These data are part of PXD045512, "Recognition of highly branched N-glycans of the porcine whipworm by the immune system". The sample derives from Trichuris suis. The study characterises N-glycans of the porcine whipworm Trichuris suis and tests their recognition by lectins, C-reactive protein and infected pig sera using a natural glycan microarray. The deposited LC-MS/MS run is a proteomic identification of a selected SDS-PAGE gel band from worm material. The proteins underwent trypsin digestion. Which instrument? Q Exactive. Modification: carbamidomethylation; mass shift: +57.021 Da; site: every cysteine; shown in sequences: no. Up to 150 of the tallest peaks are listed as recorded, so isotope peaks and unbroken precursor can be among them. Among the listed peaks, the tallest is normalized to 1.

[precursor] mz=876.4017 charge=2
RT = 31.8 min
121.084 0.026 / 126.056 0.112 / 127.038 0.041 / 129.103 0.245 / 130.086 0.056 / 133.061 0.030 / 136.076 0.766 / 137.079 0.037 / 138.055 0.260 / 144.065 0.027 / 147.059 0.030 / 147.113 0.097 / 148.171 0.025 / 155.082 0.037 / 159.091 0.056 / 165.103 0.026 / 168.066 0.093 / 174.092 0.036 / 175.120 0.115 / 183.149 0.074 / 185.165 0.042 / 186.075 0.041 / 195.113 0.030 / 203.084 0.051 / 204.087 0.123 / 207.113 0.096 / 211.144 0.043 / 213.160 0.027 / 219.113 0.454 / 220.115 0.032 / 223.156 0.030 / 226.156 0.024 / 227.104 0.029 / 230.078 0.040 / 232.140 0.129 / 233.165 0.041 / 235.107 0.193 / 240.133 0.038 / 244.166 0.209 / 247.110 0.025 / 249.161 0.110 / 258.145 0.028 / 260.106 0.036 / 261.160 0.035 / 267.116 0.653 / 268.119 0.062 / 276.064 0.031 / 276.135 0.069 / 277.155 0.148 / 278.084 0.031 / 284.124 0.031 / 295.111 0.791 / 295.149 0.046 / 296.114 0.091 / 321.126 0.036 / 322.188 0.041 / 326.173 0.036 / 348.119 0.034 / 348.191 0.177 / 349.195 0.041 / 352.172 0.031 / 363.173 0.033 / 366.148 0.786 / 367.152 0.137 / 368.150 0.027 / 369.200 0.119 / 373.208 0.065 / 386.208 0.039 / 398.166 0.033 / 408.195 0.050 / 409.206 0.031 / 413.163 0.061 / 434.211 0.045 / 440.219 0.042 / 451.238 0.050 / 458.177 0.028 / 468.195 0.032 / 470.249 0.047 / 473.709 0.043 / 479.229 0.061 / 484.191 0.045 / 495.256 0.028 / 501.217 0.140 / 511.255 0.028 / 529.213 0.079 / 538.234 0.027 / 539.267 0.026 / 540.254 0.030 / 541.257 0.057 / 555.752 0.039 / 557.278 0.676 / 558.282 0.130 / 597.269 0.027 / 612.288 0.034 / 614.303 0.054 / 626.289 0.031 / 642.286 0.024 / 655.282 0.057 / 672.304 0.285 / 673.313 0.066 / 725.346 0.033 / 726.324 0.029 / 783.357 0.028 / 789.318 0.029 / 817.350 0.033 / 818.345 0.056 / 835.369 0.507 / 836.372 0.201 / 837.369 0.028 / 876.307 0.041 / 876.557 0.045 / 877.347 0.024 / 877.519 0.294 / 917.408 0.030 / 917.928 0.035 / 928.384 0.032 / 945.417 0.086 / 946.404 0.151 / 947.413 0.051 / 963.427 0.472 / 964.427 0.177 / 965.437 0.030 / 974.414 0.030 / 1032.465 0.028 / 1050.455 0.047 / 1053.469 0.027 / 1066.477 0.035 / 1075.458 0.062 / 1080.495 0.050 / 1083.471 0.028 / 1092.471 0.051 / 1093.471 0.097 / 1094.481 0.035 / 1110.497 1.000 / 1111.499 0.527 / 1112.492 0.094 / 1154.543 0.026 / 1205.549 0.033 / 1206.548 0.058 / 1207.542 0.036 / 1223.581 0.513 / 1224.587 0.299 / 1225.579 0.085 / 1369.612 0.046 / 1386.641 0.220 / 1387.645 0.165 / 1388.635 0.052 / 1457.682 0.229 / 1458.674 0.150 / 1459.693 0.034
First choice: YMAYLFQYDSTHGR (high)
PTMs: none | Theoretical neutral mass: 1750.7773 Da | Intensity explained: 70% | Cleavages seen: 12 of 13 | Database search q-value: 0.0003 | Protein: Glyceraldehyde-3-phosphate dehydrogenase (M513_04068, A0A085MD54) | Organism: Trichuris suis | Neutral mass: 1750.789 Da
Assignments:
136.076: immonium Y
137.079: immonium Y M+1
175.120: y1
203.084: internal MA
207.113: internal AY-CO
232.140: y2
233.165: internal LF-CO
235.107: internal AY
249.161: internal YL-CO
261.160: internal LF
267.116: a2
268.119: a2 M+1
276.135: internal FQ
277.155: internal YL
295.111: b2
296.114: b2 M+1
348.191: internal AYL
349.195: internal AYL M+1
352.172: y3-NH3
366.148: b3
367.152: b3 M+1
369.200: y3
470.249: y4
473.709: y8-NH3++
479.229: internal MAYL
501.217: a4
529.213: b4
539.267: y5-H2O
540.254: y5-NH3
555.752: y9++
557.278: y5
558.282: y5 M+1
612.288: y10++
655.282: y6-NH3
672.304: y6
673.313: y6 M+1
818.345: y7-NH3
835.369: y7
836.372: y7 M+1
837.369: y7 M+2
945.417: y8-H2O
946.404: y8-NH3
947.413: y8-NH3 M+1
963.427: y8
964.427: y8 M+1
965.437: y8 M+2
1080.495: b8
1093.471: y9-NH3
1094.481: y9-NH3 M+1
1110.497: y9
1111.499: y9 M+1
1206.548: y10-NH3
1207.542: y10-NH3 M+1
1223.581: y10
1224.587: y10 M+1
1369.612: y11-NH3
1386.641: y11
1387.645: y11 M+1
1457.682: y12
1458.674: y12 M+1